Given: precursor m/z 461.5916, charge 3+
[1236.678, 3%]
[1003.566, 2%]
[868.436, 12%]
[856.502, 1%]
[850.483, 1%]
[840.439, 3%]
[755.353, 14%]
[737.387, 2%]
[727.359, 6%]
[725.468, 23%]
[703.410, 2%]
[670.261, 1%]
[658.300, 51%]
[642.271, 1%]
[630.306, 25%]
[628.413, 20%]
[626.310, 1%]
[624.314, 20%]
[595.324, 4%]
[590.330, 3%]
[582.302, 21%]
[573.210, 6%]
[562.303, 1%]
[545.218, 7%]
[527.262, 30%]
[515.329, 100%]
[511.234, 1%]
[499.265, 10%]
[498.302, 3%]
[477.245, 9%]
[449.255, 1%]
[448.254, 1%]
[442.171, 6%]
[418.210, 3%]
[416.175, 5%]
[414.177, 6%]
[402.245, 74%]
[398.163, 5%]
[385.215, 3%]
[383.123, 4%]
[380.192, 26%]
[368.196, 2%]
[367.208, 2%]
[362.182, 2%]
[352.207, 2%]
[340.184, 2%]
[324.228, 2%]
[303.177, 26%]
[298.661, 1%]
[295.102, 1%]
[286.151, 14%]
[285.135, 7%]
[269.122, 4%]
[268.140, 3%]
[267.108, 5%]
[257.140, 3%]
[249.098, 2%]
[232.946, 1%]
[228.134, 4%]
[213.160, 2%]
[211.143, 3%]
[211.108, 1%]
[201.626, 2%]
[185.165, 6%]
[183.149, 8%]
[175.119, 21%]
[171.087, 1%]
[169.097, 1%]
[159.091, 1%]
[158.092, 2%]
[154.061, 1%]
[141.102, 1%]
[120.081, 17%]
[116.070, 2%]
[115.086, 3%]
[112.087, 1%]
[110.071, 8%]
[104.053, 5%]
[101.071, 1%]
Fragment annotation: y(1)+ (175.119), y(2)+ (303.177), y(3)+ (402.245), y(3)++ (201.626), y(4)+ (515.329), y(5)+ (628.413), y(6)+ (725.468), y(7)+ (856.502), y(8)+ (1003.566), b(3)+ (380.192), b(4)+ (527.262), b(5)+ (658.300), b(6)+ (755.353), b(7)+ (868.436), y(1)-NH3+ (158.092), y(2)-NH3+ (286.151), y(3)-NH3+ (385.215), y(4)-NH3+ (498.302), y(9)-NH3++ (562.303), b(3)-H2O+ (362.182), a(4)+ (499.265), a(5)+ (630.306), a(6)+ (727.359), a(7)+ (840.439), internal PL-CO (183.149), internal LV-CO (185.165), internal PL (211.143), internal LV (213.160), internal VQ (228.134), internal EH-H2O (249.098), internal HF-CO (257.140), internal EH (267.108), internal HF (285.135), internal PLL (324.228), internal EHF (414.177), internal HFM (416.175), internal EHFM (545.218), imm. Q (101.071), imm. M (104.053), imm. H (110.071), imm. R-NH3 (112.087), imm. F (120.081)
Proposed peptide: IEHFMPLLVQR
Certainty: near certain
Mods: none; Monoisotopic mass: 1381.7540 Da; Bonds covered: 8 of 10; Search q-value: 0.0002; Observed mass: 1381.753 Da; Stretches of unproven order: I1-H3

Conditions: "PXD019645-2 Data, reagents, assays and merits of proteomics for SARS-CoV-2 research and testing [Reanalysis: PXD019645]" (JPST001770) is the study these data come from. The protease here was trypsin. Instrument | Orbitrap Fusion Lumos.